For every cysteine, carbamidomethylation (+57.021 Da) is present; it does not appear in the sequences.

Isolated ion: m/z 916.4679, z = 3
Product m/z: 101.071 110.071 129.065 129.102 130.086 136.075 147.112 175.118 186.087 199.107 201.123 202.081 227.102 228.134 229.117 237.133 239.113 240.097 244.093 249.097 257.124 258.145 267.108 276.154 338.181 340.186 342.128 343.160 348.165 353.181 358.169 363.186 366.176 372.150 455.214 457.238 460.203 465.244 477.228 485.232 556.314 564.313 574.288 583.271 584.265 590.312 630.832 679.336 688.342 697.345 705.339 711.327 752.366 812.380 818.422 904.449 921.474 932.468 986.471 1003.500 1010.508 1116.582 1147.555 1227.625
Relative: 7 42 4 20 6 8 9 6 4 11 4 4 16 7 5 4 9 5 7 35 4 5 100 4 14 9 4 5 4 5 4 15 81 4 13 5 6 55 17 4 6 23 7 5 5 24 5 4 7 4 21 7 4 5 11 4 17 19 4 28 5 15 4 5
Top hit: [Acetyl]-SHVVVKNDPELDQQLANLDLNSEK (99%)
Modifications: acetylation on the N-terminus
Molecular formula: C117H191N33O43
Monoisotopic mass: 2746.3774 Da
Explained intensity: 93%
From protein: ATP-dependent RNA helicase DDX3Y (DDX3Y, O15523)
Location: 2-25
Species: Homo sapiens
Observed mass: 2746.382 Da
Order not shown by the fragments: S1-H2, K6-D8, P9-E10
Annotation: 147.112 = y(1), 276.154 = y(2), 363.186 = y(3), 477.228 = y(4), 590.312 = y(5), 705.339 = y(6), 818.422 = y(7), 932.468 = y(8), 1003.500 = y(9), 1116.582 = y(10), 267.108 = b(2), 366.176 = b(3), 465.244 = b(4), 564.313 = b(5), 921.474 = b(8), 574.288 = b(10)(2+), 630.832 = b(11)(2+), 688.342 = b(12)(2+), 752.366 = b(13)(2+), 129.102 = y(1)-H2O, 130.086 = y(1)-NH3, 258.145 = y(2)-H2O, 460.203 = y(4)-NH3, 986.471 = y(9)-NH3, 1227.625 = y(11)-NH3, 249.097 = b(2)-H2O, 348.165 = b(3)-H2O, 904.449 = b(8)-NH3, 679.336 = b(12)-H2O(2+), 239.113 = a(2), 338.181 = a(3), 186.087 = AN internal, 199.107 = PE-CO internal, 201.123 = LD-CO internal, 202.081 = NS internal, 227.102 = PE internal, 228.134 = NL internal, 229.117 = LD internal, 237.133 = HV internal, 244.093 = DQ internal, 257.124 = QQ internal, 340.186 = PEL internal, 342.128 = DPE internal, 343.160 = NLD internal, 358.169 = KND internal, 372.150 = DQQ internal, 455.214 = DPEL internal, 457.238 = VKND internal, 485.232 = LDQQ internal, 583.271 = PELDQ internal, 711.327 = PELDQQ internal, 101.071 = immonium Q, 110.071 = immonium H

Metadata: The origin of the sample is Homo sapiens. Conditions of this sample: strain: primary human umbilical vein endothelial cells (HUVEC); material: cells; extract: nuclear protein fraction; treatment: untreated control; method: Q Exactive, data-dependent label-free. The proteins underwent trypsin digestion. The spectra were recorded with HCD fragmentation.